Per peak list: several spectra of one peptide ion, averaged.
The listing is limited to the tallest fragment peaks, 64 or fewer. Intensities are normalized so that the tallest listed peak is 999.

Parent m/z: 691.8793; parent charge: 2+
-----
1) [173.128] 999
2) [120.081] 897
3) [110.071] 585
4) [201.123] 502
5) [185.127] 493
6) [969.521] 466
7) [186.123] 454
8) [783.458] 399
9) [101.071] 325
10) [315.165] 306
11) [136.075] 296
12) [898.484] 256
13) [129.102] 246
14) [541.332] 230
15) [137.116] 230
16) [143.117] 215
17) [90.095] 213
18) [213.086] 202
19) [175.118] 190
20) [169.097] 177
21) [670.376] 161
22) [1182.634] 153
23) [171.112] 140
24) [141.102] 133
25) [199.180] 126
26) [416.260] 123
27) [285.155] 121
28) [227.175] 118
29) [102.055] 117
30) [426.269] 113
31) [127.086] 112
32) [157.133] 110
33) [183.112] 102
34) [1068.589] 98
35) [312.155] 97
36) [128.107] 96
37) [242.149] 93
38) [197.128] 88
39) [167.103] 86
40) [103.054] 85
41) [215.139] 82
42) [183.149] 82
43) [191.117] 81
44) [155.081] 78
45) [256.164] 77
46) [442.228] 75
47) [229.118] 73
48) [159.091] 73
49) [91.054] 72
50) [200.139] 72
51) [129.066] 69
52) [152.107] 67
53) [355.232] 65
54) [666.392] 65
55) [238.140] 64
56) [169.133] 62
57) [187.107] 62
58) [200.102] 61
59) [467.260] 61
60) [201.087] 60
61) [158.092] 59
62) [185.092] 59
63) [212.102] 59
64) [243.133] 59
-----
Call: TVNVADIESVVAR[+10.0083] (confidence 0.99)
Elemental formula: C52[13C]6H101N13[15N]4O21; Theoretical neutral mass: 1381.7441 Da; Intensity explained: 40%; Cleavages seen: 10 of 12; Order not shown by the fragments: T1-V2, S9-V10
Identified fragments: 102.055 [Imm-E], 173.128 [a2], 183.112 [b2-H2O], 185.127 [y1], 201.123 [b2], 256.164 [y2], 285.155 [int. NVA], 315.165 [b3], 355.232 [y3], 467.260 [b5-H2O], 541.332 [y5], 670.376 [y6], 783.458 [y7], 898.484 [y8], 969.521 [y9], 1068.589 [y10], 1182.634 [y11]

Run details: The analysed material came from Escherichia coli. The method of fragmentation was HCD.